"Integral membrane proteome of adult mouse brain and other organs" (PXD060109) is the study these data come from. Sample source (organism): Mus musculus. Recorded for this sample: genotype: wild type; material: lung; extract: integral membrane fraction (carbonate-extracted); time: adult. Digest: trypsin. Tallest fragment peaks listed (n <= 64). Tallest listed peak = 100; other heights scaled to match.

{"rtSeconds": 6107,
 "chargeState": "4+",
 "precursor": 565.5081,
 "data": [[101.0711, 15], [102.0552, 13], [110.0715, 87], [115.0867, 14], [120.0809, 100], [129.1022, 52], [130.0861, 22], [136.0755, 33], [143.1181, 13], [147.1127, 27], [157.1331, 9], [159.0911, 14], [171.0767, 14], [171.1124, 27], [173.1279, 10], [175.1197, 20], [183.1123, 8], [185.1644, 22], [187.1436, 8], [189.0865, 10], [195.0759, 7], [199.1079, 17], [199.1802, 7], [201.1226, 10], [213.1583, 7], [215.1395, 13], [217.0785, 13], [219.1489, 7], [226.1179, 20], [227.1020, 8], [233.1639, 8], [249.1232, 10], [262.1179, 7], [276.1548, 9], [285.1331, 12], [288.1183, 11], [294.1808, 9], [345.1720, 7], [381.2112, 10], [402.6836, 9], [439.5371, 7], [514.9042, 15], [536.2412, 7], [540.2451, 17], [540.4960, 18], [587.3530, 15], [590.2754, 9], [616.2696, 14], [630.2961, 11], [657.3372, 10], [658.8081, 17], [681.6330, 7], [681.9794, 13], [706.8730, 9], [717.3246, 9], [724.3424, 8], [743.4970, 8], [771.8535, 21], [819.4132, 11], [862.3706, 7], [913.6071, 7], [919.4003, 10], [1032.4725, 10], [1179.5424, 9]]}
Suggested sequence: TPQEFNPEHFLDDNH(+57.02)SFK, more likely than not
Observed mass: 2258.003 Da
Peaks accounted for: 147.11 [y1], 294.18 [y2], 381.21 [y3], 345.17 [y5^2], 402.68 [y6^2], 919.40 [y7], 1032.47 [y8], 1179.54 [y9], 590.28 [y9^2], 658.81 [y10^2], 439.54 [y10^3], 771.85 [y12^2], 514.90 [y12^3], 540.25 [y17^4], 199.11 [b2], 717.32 [b6], 129.10 [y1-18], 130.09 [y1-17], 171.11 [a2], 226.12 [int(PQ)], 227.10 [int(PE)], 262.12 [int(FN)], 285.13 [int(HF)], 616.27 [int(PQEFN)], 101.07 [Imm-Q], 102.06 [Imm-E], 110.07 [Imm-H], 120.08 [Imm-F], 540.50 [y17^4+i]